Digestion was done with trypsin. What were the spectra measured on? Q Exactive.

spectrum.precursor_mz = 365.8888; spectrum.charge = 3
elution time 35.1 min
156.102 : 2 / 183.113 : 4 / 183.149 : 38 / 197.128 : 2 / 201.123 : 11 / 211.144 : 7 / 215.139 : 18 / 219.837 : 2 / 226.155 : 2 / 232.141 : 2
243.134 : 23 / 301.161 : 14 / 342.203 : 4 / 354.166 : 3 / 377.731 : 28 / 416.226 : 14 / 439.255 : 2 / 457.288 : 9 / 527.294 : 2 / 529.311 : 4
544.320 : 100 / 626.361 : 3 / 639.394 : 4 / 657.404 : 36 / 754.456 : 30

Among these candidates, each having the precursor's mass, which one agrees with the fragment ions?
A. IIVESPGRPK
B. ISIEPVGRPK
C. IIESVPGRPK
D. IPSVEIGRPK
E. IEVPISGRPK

The answer is E, IEVPISGRPK.

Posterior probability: 0.99
Fragment annotation:
y4: 457.29
y5 +S: 544.32
y6 +I: 657.40
y7 +P: 754.46
y7++: 377.73
b2 +IE: 243.13
b3 +V: 342.20
b4 +P: 439.26
y2-H2O: 226.16
y5-NH3: 527.29
y6-H2O: 639.39
a2: 215.14
int. IS-H2O: 183.11
int. PI-CO: 183.15
int. VP: 197.13
int. IS: 201.12
int. PI: 211.14
int. SGR: 301.16